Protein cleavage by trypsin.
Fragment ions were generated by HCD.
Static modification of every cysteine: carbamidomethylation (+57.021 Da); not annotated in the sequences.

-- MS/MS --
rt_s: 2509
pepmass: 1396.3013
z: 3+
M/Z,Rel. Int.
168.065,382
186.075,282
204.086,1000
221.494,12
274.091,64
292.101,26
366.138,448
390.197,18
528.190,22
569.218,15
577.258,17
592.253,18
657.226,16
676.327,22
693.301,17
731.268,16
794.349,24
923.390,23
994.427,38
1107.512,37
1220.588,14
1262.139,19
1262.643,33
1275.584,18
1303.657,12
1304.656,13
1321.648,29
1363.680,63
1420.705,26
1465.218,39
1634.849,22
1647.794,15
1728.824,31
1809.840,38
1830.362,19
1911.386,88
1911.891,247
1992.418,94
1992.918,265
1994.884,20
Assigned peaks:
390.197,y3
592.253,y5
693.301,y6
794.349,y7
923.390,y8
994.427,y9
1107.512,y10
1220.588,y11
1321.648,y12
1420.705,y13
1634.849,y15
577.258,b5
676.327,b6
168.065,ox HexNAc-2H2O
186.075,ox HexNAc-H2O
204.086,ox HexNAc
366.138,ox HexHexNAc
528.190,ox Hex2HexNAc
1262.139,Y0 2+
1363.680,Y1 2+
1465.218,Y2 2+
1262.643,Y0 2+ M+1
Best match: ADDKFVNVTIVTILAETTSDNEK carrying about 1664 Da of N-glycan of unsettled composition (prob. 90%)
Precursor neutral mass: 4185.882 Da